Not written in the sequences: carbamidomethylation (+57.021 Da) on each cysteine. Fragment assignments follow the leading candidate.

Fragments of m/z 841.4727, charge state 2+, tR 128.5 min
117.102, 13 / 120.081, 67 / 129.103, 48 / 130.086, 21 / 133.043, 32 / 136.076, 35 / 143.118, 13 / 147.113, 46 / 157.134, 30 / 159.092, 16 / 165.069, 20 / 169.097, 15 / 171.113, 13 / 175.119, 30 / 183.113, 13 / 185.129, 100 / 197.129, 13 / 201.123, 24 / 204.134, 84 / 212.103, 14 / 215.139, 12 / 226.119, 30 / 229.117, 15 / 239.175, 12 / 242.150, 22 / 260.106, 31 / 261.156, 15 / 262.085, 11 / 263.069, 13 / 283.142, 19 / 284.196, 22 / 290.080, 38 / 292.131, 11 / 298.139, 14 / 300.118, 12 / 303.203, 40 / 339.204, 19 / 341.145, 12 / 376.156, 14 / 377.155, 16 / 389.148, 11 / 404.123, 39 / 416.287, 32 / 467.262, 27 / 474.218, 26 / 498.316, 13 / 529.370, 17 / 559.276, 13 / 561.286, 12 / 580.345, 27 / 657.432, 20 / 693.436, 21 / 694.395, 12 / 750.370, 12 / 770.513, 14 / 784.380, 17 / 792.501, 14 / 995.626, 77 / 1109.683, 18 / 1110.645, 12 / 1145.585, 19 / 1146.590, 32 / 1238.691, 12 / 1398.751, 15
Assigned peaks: 147.113 -> y1 +K, 204.134 -> y2 +G, 303.203 -> y3 +V, 416.287 -> y4 +L, 529.370 -> y5 +I, 657.432 -> y6 +Q, 770.513 -> y7 +I, 995.626 -> y9 +PQ, 498.316 -> y9++, 1398.751 -> y12 +CEN, 185.129 -> b2 +IA, 284.196 -> b3 +V, 129.103 -> y1-H2O, 130.086 -> y1-NH3, 157.134 -> a2, 339.204 -> int(PQI), 341.145 -> int(ENP), 389.148 -> int(VCE), 404.123 -> int(CEN), 467.262 -> int(PQIQ), 580.345 -> int(PQIQI), 133.043 -> imm(C(cam))
Proposed sequence: IAVCENPQIQILVGK
Probability: 0.99
Close rivals: n/a
Formula: C74H128N20O22S
Organism: Caenorhabditis elegans
Residues whose order the peaks leave open: I1-A2, C4-N6, P7-Q8

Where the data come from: Species listed for the study: Caenorhabditis elegans and Homo sapiens. Protein cleavage by trypsin. MS instrument: Q Exactive HF | fragmentation: HCD.